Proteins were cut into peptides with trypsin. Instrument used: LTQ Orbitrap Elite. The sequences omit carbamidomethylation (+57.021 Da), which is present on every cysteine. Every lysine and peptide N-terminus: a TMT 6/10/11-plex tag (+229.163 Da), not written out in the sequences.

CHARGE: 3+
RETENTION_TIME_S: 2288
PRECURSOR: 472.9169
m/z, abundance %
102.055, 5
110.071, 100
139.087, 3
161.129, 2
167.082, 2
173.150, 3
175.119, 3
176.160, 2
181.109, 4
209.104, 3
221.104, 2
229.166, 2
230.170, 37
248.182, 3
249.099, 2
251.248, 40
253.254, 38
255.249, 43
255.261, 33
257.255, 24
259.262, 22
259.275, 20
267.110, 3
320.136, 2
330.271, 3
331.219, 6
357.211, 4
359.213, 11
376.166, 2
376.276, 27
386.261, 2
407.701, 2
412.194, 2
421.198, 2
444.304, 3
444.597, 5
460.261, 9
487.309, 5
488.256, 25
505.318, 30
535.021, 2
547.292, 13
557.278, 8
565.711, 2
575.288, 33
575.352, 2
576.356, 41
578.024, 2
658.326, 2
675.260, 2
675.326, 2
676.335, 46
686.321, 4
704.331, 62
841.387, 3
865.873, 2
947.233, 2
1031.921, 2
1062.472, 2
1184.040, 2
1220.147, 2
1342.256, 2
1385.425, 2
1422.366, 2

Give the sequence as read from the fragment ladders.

For precursor m/z 472.9169 and charge 3+: neutral mass 1415.729 Da.

y ladder, starting at 19.018 for water plus a proton, read from the C-terminus:
y1 376.276: +357.258 = K(+229.16)
y2 505.318: +129.042 = E
y3 576.356: +71.038 = A
Last y ion to whole peptide (MH+): 840.38 = a gap (residues unknown)

b-ion series, N-terminus onward, starting at 1.007 (a proton):
b1 359.213: +358.206 = E with the terminal +229.16
b2 488.256: +129.043 = E
b3 575.288: +87.032 = S
b4 704.331: +129.043 = E
b5 841.387: +137.056 = H
Whole peptide (MH+, less water) minus the last b ion: 557.34 = a gap (residues unknown)

The spectrum is assigned to EESEHAEK, calculated mass 1415.730 Da.

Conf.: 99%
Peaks accounted for:
110.071 H immonium
704.331 b4
676.335 a4
576.356 y3
230.170 intact tag
575.288 b3
505.318 y2
376.276 y1
488.256 b2
547.292 a3
359.213 b1
460.261 a2
557.278 b3-H2O
331.219 a1
102.055 E immonium
487.309 y2-H2O
181.109 internal HA-CO
686.321 b4-H2O
357.211 y4(2+)
841.387 b5
209.104 internal HA
267.110 internal EH
421.198 b5(2+)
412.194 b5-H2O(2+)
249.099 internal EH-H2O